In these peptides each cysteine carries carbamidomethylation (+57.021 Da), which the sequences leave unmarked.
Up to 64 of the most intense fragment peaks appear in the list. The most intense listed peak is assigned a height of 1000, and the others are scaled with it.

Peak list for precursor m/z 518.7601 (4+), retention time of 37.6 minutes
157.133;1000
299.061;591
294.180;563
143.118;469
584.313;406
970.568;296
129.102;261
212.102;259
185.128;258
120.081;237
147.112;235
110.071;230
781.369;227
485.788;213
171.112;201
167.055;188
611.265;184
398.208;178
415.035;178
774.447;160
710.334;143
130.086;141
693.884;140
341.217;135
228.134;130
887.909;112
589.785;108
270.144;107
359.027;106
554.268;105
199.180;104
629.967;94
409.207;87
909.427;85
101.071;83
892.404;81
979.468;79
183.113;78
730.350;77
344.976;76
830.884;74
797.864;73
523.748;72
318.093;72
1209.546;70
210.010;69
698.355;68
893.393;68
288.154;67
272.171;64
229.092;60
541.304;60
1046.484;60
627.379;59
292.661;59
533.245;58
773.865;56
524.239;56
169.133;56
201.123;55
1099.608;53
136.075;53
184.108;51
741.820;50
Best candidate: ALLNNSHLYHQAVSDDFK
Reliability: 0.99
Mods: none
Precursor error: -0.5 ppm
Bond coverage: 15 of 17
From protein: Dihydrolipoyl dehydrogenase (LOC116287806, A0A6P8H1U8)
Measured neutral mass: 2071.011 Da
Matched peaks: Imm-Q at 101.071 | Imm-H at 110.071 | Imm-F at 120.081 | y(1)-18 at 129.102 | y(1)-17 at 130.086 | Imm-Y at 136.075 | AV-28 internal at 143.118 | y(1) at 147.112 | a(2) at 157.133 | AV internal at 171.112 | b(2) at 185.128 | LN internal at 228.134 | NN internal at 229.092 | y(2) at 294.180 | SDD internal at 318.093 | LLN internal at 341.217 | y(3) at 409.207 | y(9)^2 at 523.748 | y(4) at 524.239 | y(5) at 611.265 | y(16)^3 at 629.967 | y(6) at 710.334 | y(12)^2 at 730.350 | y(13)^2 at 773.865 | y(7) at 781.369 | y(14)^2 at 830.884 | y(15)^2 at 887.909 | y(8)-17 at 892.404 | y(8) at 909.427 | y(9) at 1046.484 | y(10) at 1209.546

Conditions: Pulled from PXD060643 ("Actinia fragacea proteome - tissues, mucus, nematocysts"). The sample was sourced from Actinia fragacea. Sample conditions: extract: SDT buffer protein extract, trypsin digest. Proteins were cut into peptides with trypsin. MS used: Q Exactive HF.